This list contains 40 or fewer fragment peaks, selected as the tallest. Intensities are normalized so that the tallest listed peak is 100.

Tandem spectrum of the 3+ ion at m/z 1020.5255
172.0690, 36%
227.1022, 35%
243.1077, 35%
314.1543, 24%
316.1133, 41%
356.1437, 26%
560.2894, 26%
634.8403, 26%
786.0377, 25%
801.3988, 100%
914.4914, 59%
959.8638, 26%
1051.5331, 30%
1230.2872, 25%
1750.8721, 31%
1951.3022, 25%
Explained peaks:
801.3988,y7
914.4914,y8
1051.5331,y9
172.0690,b2
243.1077,b3
227.1022,int(PE)
316.1133,int(AED)
356.1437,int(PEE)
Proposed peptide: GNAQLVLIAEDVSPEEIVMHLPELADEK
Assignment confidence: 60%
Measured neutral mass: 3058.555 Da

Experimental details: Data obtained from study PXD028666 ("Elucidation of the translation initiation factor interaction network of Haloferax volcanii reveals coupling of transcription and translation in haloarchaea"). The sample was obtained from Haloferax volcanii. Experimental condition: material: cytoplasmic extract, nickel affinity eluate; extract: His6-tag co-affinity isolation, tryptic digest. Proteins were digested with trypsin. Fragmentation by HCD; spectra measured on LTQ Orbitrap Velos.